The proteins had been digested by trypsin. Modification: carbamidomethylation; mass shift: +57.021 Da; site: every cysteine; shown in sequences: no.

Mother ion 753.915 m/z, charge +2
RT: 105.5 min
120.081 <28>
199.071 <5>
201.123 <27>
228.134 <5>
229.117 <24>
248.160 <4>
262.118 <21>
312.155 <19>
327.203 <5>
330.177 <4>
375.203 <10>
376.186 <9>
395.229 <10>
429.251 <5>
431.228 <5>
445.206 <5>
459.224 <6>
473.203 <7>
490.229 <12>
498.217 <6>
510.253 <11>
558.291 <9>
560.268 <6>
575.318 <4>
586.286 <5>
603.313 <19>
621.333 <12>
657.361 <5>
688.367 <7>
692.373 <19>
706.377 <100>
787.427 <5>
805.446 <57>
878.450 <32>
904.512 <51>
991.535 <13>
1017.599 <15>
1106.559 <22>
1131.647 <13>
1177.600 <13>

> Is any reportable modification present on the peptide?
No, none to report.

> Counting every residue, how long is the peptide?
The peptide is 13 residues long.

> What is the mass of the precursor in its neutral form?
That works out to 1505.815 Da: (m/z − 1.00728) × 2.

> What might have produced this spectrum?
DLFNLVVPVDFTK
ID confidence: 0.99

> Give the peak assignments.
706.377 y6 | 805.446 y7 | 904.512 y8 | 120.081 F immonium | 201.123 a2 | 229.117 b2 | 262.118 int(FN) | 312.155 int(PVD) | 603.313 b5 | 1017.599 y9 | 1131.647 y10 | 490.229 b4 | 510.253 y4 | 375.203 int(LFN) | 395.229 y3 | 376.186 b3 | 688.367 y6-H2O | 473.203 b4-NH3 | 560.268 int(PVDFT) | 459.224 int(PVDF) | 228.134 int(NL) | 327.203 int(NLV) | 586.286 b5-NH3 | 787.427 y7-H2O | 575.318 a5 | 248.160 y2
Probable second peptide in the scan: ESLADLWAGFLER (2+), giving 621.333 y5 | 692.373 y6 | 878.450 y7 | 991.535 y8 | 1106.559 y9 | 1177.600 y10